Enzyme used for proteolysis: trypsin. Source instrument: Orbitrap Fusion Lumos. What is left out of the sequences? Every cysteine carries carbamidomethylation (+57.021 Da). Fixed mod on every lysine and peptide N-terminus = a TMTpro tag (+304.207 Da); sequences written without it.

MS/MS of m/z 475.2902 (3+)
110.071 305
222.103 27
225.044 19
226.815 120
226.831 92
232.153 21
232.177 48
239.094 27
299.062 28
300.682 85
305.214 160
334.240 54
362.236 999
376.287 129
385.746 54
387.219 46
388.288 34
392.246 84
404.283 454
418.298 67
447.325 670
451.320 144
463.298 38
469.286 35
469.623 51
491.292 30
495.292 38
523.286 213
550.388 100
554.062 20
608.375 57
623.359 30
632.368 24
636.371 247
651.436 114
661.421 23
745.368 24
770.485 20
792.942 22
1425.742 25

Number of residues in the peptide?
7 amino acid residues.

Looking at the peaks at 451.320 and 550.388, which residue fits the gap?
The peaks are 99.068 apart, matching valine (V) with residue mass 99.068.

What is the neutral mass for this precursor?
From (m/z − 1.00728) × 3 we get 1422.849 Da.

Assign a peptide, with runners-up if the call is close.
SMIHTVK
Conf.: firm

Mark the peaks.
110.071 [imm H]; 305.214 [cleaved tag]; 385.746 [y4-H2O^2+]; 387.219 [b4^2+]; 392.246 [b1]; 451.320 [y1]; 469.286 [prec-H2O^3+]; 469.623 [prec-H2O^3+ 13C]; 495.292 [a2]; 523.286 [b2]; 550.388 [y2]; 608.375 [a3]; 636.371 [b3]; 651.436 [y3]; 770.485 [y4-H2O]

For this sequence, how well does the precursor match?
The calculated m/z comes out at 475.2911, for an error of -1.8 ppm.